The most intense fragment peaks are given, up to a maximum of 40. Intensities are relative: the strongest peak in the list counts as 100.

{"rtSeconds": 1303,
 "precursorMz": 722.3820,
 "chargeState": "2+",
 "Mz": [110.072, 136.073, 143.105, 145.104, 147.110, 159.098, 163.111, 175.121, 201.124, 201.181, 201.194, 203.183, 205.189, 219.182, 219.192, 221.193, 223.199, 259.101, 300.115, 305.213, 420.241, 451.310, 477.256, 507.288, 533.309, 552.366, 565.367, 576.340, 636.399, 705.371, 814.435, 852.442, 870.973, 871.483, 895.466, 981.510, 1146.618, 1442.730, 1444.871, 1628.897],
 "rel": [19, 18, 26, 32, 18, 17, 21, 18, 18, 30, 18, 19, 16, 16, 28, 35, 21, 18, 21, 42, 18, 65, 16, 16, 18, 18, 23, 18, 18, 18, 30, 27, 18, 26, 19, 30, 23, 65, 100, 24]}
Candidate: VHNVGISTSLNFR, probability 45%; (+304.21)-DESNENK(+304.21), probability 20%
Precursor neutral mass: 1442.749 Da
Explained peaks, taking the likeliest candidate:
  175.121 y1
  895.466 b9
  110.072 H immonium

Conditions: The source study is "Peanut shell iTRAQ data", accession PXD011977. Sample source (organism): Arachis hypogaea. Experimental condition: run type: fraction series; material: shell; extract: high-pH reversed-phase peptide fraction; itraq channels: mixed treatment conditions. The proteins were cleaved with trypsin. MS/MS acquired on TripleTOF 5600.